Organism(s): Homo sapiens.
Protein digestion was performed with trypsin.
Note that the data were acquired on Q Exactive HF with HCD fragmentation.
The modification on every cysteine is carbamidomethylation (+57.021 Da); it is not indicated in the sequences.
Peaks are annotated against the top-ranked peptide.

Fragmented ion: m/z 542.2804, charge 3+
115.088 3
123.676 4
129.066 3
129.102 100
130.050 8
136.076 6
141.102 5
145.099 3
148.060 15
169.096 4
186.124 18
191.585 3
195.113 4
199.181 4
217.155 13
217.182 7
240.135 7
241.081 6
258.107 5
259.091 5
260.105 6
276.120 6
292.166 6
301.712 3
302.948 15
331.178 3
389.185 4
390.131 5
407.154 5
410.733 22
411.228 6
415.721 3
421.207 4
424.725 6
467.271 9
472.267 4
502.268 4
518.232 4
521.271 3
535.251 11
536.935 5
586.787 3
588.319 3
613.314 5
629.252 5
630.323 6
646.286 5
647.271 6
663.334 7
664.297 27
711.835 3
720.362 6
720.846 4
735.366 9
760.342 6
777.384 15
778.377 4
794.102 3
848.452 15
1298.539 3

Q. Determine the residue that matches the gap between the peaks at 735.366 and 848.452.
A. The residue matching the gap of 113.086 is leucine or isoleucine (L/I), residue mass 113.084.

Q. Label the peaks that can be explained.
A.
148.060  y1 +E
276.120  y2 +Q
407.154  y3 +M
535.251  y4 +K
664.297  y5 +E
777.384  y6 +I
720.362  y11²⁺
186.124  b2 +GK
735.366  b6
848.452  b7 +L
424.725  b7²⁺
130.050  y1-H2O
258.107  y2-H2O
259.091  y2-NH3
390.131  y3-NH3
518.232  y4-NH3
646.286  y5-H2O
647.271  y5-NH3
760.342  y6-NH3
630.323  y10-NH3²⁺
711.835  y11-NH3²⁺
169.096  b2-NH3
331.178  b3-H2O
588.319  b5-H2O
415.721  b7-H2O²⁺
472.267  b8-H2O²⁺
260.105  int MQ
292.166  int KY
389.185  int EKM
421.207  int YKE
502.268  int IEKM
136.076  immonium Y

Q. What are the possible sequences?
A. GKYKEELIEKMQE, very high, 99%